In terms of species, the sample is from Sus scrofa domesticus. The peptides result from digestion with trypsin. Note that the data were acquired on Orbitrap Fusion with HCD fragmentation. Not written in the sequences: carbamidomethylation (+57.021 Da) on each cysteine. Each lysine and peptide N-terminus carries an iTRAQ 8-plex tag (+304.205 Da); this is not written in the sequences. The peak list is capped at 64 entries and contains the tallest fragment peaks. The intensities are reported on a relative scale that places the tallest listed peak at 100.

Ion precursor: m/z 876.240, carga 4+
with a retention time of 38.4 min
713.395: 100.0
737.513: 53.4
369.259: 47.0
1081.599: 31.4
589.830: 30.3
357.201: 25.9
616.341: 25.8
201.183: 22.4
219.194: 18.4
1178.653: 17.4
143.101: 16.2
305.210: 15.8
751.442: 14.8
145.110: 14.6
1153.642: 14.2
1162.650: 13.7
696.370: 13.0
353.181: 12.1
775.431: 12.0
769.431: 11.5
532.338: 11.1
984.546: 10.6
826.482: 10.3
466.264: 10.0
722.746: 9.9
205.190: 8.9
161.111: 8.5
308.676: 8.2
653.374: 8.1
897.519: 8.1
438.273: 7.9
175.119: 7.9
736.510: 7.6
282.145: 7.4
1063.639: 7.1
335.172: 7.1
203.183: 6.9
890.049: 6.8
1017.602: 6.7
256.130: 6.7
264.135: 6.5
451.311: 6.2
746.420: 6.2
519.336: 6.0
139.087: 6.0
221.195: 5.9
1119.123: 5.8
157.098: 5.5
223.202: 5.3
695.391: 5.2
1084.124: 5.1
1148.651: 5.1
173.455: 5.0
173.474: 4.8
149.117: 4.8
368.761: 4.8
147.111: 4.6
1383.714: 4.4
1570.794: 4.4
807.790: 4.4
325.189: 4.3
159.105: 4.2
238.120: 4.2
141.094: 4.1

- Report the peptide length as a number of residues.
  The peptide is 26 residues long.

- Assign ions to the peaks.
  175.119 y1 +R | 616.341 y6 | 308.676 y6^2+ | 713.395 y7 +P | 357.201 y7^2+ | 826.482 y8 +L | 897.519 y9 +A | 984.546 y10 +S | 1081.599 y11 +P | 1178.653 y12 +P | 589.830 y12^2+ | 737.513 b1 +K | 369.259 b1^2+ | 532.338 b5^2+ | 890.049 b9^2+ | 722.746 b12^3+ +EEE | 1119.123 b13^2+ +A | 746.420 b13^3+ | 1162.650 b14^2+ +S | 775.431 b14^3+ | 807.790 b15^3+ +P | 695.391 y7-18 | 696.370 y7-17 | 1153.642 b14-18^2+ | 238.120 internal-PGT-18 | 256.130 internal-PGT | 264.135 internal-SPP-18 | 282.145 internal-SPP | 353.181 internal-ASPP | 466.264 internal-PPSAL | 305.210 cleaved tag

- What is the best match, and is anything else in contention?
  - KPGTAPAKDEEEASPPSALPPGLSSR (0.99)

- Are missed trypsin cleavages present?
  Uncut after K8; total 1.

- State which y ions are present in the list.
  y1, y6, y7, y8, y9, y10, y11 and y12.

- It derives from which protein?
  Myosin-binding protein C, slow-type (A0A8D1JLP3), residues 76 to 101; number of other genes with the same peptide: 1.

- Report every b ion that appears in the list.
  b1, b5, b9, b12, b13, b14 and b15.